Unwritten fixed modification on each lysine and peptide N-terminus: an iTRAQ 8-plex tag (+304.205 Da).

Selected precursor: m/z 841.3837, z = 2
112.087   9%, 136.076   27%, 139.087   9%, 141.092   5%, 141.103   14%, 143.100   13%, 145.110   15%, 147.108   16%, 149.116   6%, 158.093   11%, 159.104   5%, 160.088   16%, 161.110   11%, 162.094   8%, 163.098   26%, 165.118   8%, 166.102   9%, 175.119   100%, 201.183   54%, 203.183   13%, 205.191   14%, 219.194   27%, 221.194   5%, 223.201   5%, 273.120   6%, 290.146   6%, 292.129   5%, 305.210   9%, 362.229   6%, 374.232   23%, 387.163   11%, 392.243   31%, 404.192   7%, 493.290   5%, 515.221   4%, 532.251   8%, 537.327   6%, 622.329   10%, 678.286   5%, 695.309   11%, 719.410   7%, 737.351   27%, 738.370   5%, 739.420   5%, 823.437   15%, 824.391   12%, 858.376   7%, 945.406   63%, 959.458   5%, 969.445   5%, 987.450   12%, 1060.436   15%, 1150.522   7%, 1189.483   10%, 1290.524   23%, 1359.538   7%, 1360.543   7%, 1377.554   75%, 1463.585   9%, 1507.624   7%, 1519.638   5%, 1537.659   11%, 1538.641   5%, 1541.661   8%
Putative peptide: STEDSYYQNDR (prob. 99%)
Mods: only the fixed ones; Elemental formula: C63[13C]7H104N19[15N]O28; Precursor error: -0.3 ppm; Share of listed intensity explained: 49%; Bonds covered: 10 of 10; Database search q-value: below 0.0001; Protein: Microtubule-associated protein 1Aa (A0A3Q1ES06); Residues: 1771-1781; Measured neutral mass: 1680.753 Da
Labelled peaks: [(175.119, "y1"), (290.146, "y2"), (404.192, "y3"), (532.251, "y4"), (695.309, "y5"), (858.376, "y6"), (945.406, "y7"), (1060.436, "y8"), (1189.483, "y9"), (1290.524, "y10"), (392.243, "b1"), (493.290, "b2"), (622.329, "b3"), (737.351, "b4"), (824.391, "b5"), (987.450, "b6"), (1150.522, "b7"), (1507.624, "b10"), (158.093, "y1-NH3"), (273.120, "y2-NH3"), (387.163, "y3-NH3"), (515.221, "y4-NH3"), (678.286, "y5-NH3"), (969.445, "b6-H2O"), (959.458, "a6"), (292.129, "int(YQ)"), (112.087, "R-NH3 immonium"), (136.076, "Y immonium"), (305.210, "whole tag")]

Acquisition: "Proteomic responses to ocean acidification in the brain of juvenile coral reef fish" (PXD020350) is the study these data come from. Organism of origin: Acanthochromis polyacanthus. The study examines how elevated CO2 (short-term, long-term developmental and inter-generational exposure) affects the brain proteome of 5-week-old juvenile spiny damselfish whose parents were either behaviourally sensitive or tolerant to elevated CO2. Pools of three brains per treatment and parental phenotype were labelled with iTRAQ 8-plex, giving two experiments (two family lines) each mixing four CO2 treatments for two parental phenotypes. Experimental condition: material: whole brain; time: juvenile, 5 weeks old; extract: protein, tryptic peptides, SCX fractionated; mixed channels: control and elevated CO2 (short-term, long-term, inter-generational) for sensitive and tolerant parental phenotypes. Cleavage enzyme: trypsin. The instrument in this experiment was Q Exactive HF.